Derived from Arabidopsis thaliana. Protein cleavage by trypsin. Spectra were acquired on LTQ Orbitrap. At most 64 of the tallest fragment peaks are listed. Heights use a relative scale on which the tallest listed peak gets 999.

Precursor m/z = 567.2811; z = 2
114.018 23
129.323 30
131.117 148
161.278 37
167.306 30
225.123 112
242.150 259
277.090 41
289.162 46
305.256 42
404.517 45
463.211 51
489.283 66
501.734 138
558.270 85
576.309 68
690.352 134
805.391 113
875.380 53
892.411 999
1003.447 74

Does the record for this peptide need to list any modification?
None.

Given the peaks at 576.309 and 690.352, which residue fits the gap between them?
The gap equals 114.043 and corresponds to asparagine (N), which has a residue mass of 114.043.

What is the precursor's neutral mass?
1132.548 Da, where the mass equals 2 times (m/z − 1.00728).

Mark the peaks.
289.162,y2
576.309,y5
690.352,y6
892.411,y8
242.150,b2
875.380,y8-NH3
1003.447,y9-NH3
501.734,y9-H2O 2+
225.123,b2-NH3
558.270,prec-H2O 2+

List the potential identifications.
* LQSDNSTVNR | 99%